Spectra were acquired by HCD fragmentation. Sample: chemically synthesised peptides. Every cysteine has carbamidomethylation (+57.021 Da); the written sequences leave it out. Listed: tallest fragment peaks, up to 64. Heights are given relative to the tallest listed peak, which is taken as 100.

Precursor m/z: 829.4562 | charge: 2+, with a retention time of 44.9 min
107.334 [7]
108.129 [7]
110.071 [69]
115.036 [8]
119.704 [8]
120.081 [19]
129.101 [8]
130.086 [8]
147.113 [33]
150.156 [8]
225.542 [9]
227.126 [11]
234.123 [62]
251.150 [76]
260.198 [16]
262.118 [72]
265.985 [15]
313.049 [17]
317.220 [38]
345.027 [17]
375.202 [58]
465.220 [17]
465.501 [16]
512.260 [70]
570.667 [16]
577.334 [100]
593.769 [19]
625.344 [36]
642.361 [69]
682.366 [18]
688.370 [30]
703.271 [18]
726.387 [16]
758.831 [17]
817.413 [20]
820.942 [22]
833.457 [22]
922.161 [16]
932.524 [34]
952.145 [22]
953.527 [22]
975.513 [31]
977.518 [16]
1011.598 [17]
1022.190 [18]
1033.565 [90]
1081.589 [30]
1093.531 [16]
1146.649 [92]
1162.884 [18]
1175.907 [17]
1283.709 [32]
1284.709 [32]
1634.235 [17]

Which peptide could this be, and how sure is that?
NFLHLTVQQPYGLK
Probability: 99%

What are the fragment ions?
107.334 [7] none
108.129 [7] none
110.071 [69] Imm-H
115.036 [8] none
119.704 [8] none
120.081 [19] Imm-F
129.101 [8] y1-H2O
130.086 [8] y1-NH3
147.113 [33] y1
150.156 [8] none
225.542 [9] none
227.126 [11] none
234.123 [62] a2
251.150 [76] LH internal
260.198 [16] y2
262.118 [72] b2
265.985 [15] none
313.049 [17] none
317.220 [38] y3
345.027 [17] none
375.202 [58] b3
465.220 [17] none
465.501 [16] none
512.260 [70] b4
570.667 [16] none
577.334 [100] y5
593.769 [19] none
625.344 [36] b5
642.361 [69] y11²⁺
682.366 [18] none
688.370 [30] y6-NH3
703.271 [18] none
726.387 [16] b6
758.831 [17] none
817.413 [20] none
820.942 [22] prec-NH3²⁺
833.457 [22] y7
922.161 [16] none
932.524 [34] y8
952.145 [22] none
953.527 [22] b8
975.513 [31] none
977.518 [16] none
1011.598 [17] none
1022.190 [18] none
1033.565 [90] y9
1081.589 [30] b9
1093.531 [16] none
1146.649 [92] y10
1162.884 [18] none
1175.907 [17] none
1283.709 [32] y11
1284.709 [32] y11+i
1634.235 [17] none

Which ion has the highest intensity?
The peak at m/z 577.334 comes from y5, that is, the last 5 residues (PYGLK), charge 1+.